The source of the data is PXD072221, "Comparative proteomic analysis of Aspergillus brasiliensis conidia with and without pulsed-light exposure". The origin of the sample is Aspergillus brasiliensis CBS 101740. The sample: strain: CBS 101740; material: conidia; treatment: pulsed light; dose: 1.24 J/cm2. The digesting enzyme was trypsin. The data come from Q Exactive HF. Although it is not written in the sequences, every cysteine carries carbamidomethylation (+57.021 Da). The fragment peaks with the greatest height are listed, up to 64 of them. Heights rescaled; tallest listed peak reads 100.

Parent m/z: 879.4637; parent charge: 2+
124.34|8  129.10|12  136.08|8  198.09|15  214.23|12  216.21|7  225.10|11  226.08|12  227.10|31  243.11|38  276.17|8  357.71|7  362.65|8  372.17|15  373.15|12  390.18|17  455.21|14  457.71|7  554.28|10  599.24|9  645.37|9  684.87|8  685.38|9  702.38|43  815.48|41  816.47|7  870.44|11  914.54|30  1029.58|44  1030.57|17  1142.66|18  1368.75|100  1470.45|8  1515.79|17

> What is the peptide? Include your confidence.
#1 QNFPEIDVIGGNVVTR (confidence 0.99)

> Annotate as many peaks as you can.
225.10 = b2-H2O; 226.08 = b2-NH3; 227.10 = PE internal; 243.11 = b2; 276.17 = y2; 372.17 = b3-H2O; 373.15 = b3-NH3; 390.18 = b3; 455.21 = PEID internal; 554.28 = PEIDV internal; 599.24 = b5-NH3; 645.37 = y6; 684.87 = y13^2; 685.38 = y13^2 13C; 702.38 = y7; 815.48 = y8; 870.44 = prec-H2O^2; 914.54 = y9; 1029.58 = y10; 1142.66 = y11; 1368.75 = y13; 1515.79 = y14

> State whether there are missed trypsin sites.
No missed sites.